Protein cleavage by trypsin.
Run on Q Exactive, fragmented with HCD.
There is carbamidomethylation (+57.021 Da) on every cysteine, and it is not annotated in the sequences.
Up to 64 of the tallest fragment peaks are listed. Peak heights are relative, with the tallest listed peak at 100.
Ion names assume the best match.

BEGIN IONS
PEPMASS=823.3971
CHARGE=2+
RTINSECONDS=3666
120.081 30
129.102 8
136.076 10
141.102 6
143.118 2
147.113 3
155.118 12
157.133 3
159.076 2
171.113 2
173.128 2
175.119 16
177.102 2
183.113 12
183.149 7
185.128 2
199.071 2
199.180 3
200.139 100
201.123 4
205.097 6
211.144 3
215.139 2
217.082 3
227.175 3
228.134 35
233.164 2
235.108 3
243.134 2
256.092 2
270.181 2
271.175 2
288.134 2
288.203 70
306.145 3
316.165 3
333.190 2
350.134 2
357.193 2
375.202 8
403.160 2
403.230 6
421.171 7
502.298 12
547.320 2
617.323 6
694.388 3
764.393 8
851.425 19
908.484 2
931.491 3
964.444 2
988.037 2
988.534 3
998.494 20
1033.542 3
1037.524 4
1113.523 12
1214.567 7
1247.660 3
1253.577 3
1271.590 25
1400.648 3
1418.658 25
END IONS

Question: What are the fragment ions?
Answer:
- y1, 175.119
- y2, 288.203
- y3, 403.230
- y4, 502.298
- y5, 617.323
- y6, 764.393
- y7, 851.425
- y8, 998.494
- y9, 1113.523
- y10, 1214.567
- y11, 1271.590
- y12, 1418.658
- b2, 228.134
- b3, 375.202
- y2-NH3, 271.175
- y11-H2O, 1253.577
- y12-H2O, 1400.648
- b3-H2O, 357.193
- a2, 200.139
- internal GT, 159.076
- internal FG-CO, 177.102
- internal TD-H2O, 199.071
- internal FG, 205.097
- internal TD, 217.082
- internal FS, 235.108
- internal FGT-H2O, 288.134
- internal FGT, 306.145
- internal DFS, 350.134
- internal FGTD, 421.171
- immonium F, 120.081

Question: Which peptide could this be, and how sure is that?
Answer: NIFGTDFSFDVDIR
Probability: 99%
Could also be: n/a

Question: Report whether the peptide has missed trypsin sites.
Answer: None.

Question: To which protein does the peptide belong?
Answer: NADH dehydrogenase (Quinone) (Cthe_0341, A3DCA0, Acetivibrio thermocellus), residues 262 to 275.

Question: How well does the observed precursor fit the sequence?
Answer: m/z calculated: 823.3965. Resulting error: +0.8 ppm.